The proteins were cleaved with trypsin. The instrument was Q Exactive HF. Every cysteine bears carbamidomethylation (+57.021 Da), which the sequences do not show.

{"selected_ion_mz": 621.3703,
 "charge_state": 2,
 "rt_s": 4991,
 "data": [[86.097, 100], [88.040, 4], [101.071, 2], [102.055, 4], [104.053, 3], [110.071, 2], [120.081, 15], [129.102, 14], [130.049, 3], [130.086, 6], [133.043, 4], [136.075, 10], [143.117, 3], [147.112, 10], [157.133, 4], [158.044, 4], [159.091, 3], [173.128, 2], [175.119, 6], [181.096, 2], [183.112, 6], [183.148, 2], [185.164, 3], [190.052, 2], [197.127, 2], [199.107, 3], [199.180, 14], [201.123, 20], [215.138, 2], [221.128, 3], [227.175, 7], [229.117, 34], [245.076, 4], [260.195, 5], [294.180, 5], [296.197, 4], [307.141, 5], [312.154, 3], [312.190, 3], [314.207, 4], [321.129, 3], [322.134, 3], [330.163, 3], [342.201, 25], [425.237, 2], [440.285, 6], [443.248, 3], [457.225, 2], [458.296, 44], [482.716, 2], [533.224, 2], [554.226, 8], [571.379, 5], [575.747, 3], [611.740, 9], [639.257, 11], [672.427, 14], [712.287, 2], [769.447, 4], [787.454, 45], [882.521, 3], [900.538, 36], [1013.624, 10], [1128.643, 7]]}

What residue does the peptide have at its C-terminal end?
Lysine, i.e. K.

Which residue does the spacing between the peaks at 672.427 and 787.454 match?
Gap 115.027: aspartate (D), residue mass 115.027.

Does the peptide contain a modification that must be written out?
No modification to report.

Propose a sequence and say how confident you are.
LDILDTLPTIK
ID confidence: confident, 99%

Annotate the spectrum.
86.097 -> immonium L/I, 88.040 -> immonium D, 129.102 -> y1-H2O+, 130.086 -> y1-NH3+, 147.112 -> y1+, 181.096 -> int. PT-H2O, 197.127 -> int. TL-H2O, 199.107 -> int. PT, 199.180 -> int. IL-CO, 201.123 -> a2+, 215.138 -> int. TL, 227.175 -> int. IL, 229.117 -> b2+, 260.195 -> y2+, 294.180 -> int. TLP-H2O, 312.154 -> int. LDT-H2O, 312.190 -> int. TLP, 314.207 -> a3+, 330.163 -> int. LDT, 342.201 -> b3+, 440.285 -> y4-H2O+, 443.248 -> int. ILDT, 457.225 -> int. DILD, 458.296 -> y4+, 571.379 -> y5+, 672.427 -> y6+, 769.447 -> y7-H2O+, 787.454 -> y7+, 882.521 -> y8-H2O+, 900.538 -> y8+, 1013.624 -> y9+, 1128.643 -> y10+

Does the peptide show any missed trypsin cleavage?
No.

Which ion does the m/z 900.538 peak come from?
m/z 900.538 represents y8+, namely the last 8 residues (LDTLPTIK), charge 1+.

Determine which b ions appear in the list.
b2 and b3.

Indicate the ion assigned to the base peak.
It is immonium L/I at m/z 86.097: the immonium ion of leucine or isoleucine.